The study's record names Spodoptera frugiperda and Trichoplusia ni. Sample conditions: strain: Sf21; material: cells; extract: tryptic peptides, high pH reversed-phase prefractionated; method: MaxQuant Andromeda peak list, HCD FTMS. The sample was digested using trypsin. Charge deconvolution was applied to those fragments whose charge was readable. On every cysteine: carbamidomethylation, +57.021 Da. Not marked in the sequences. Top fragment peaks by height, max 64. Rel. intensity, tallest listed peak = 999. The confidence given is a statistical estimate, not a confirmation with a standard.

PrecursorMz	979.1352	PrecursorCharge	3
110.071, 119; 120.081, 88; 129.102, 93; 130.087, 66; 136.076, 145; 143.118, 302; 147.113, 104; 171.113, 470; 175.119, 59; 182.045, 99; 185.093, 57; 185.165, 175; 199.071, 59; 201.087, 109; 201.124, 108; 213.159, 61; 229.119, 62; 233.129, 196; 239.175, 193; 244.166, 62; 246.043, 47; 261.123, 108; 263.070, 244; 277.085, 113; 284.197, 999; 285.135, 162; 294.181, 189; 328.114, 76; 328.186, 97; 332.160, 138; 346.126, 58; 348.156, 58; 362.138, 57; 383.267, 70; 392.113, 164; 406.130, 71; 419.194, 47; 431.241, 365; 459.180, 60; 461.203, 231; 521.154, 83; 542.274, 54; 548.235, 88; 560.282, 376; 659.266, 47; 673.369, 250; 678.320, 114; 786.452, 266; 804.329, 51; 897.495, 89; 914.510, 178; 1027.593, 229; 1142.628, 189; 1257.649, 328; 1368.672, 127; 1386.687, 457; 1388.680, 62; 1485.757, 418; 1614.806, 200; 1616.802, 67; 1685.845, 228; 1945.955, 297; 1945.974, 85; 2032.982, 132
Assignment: GLLVDM(ox)EESPYAEVEDDLQLLEHFK [99%]
Mods: oxidation on M6
Molecular formula: C130H199N29O46S
Theoretical neutral mass: 2934.3845 Da
Precursor mass error: -0.2 ppm
Matched intensity: 89%
Bond coverage: 19 of 24
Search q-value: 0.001
Observed mass: 2934.384 Da
Stretches of unproven order: G1-L2, D5-E8, P10-Y11
Identified fragments: y1 147.113, y2 294.181, y3 431.241, y4 560.282, y5 673.369, y6 786.452, y7 914.510, y8 1027.593, y9 1142.628, y10 1257.649, y11 1386.687, y12 1485.757, y13 1614.806, y14 1685.845, y16 1945.955, y17 2032.982, b2 171.113, b3 284.197, b4 383.267, y1-H2O 129.102, y1-NH3 130.087, y4-H2O 542.274, y5-H2O^2 328.186, y11-H2O 1368.672, a2 143.118, internal-SP 185.093, internal-LV-CO 185.165, internal-AE 201.087, internal-EV-CO 201.124, internal-LV 213.159, internal-EV 229.119, internal-PY-CO 233.129, internal-PY 261.123, internal-DM(ox) 263.070, internal-M(ox)E 277.085, internal-HF 285.135, internal-EES-H2O 328.114, internal-PYA 332.160, internal-EES 346.126, internal-SPY 348.156, internal-VDM(ox) 362.138, internal-DM(ox)E 392.113, internal-M(ox)EE 406.130, internal-SPYA 419.194, internal-PYAE 461.203, internal-DM(ox)EE 521.154, immonium H 110.071, immonium F 120.081, immonium Y 136.076